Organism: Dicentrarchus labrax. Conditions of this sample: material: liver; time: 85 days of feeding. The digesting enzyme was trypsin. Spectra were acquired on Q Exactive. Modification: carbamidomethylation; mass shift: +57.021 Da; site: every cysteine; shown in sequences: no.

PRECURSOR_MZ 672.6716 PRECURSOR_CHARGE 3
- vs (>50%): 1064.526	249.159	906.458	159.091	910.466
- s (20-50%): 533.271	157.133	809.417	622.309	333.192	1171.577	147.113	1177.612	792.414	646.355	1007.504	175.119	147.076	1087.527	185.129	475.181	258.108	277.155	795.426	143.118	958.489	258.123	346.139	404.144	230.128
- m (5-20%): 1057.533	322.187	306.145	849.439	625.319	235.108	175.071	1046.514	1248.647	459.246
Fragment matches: 175.119 [y1+], 322.187 [y2+], 459.246 [y3+], 230.128 [y3++], 622.309 [y4+], 792.414 [y6+], 849.439 [y7+], 906.458 [y8+], 1007.504 [y9+], 1064.526 [y10+], 1177.612 [y11+], 1248.647 [y12+], 277.155 [b2+], 1046.514 [y10-H2O+], 249.159 [a2+], 157.133 [internal AL-CO], 185.129 [internal AL], 235.108 [internal YA], 258.108 [internal QE], 306.145 [internal YAA]
Leading candidate: YLQEYAALGTGGGIYHFR
Estimated probability: 99%
Other contenders: nothing close
Modified residues: none | Theoretical neutral mass: 2014.9901 Da | Precursor error: +1.4 ppm | Explained intensity: 53% | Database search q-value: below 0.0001 | From protein: GDP-mannose pyrophosphorylase Aa (gmppaa, A0A8C4I1U1) | Residues: 104-121 | Measured neutral mass: 2014.993 Da
Probable second peptide in the scan: WAEYGLTFTEK [z=2] - 147.113 [y1+], 258.123 [b2+], 625.319 [y5+], 795.426 [y7+], 958.489 [y8+], 1087.527 [y9+]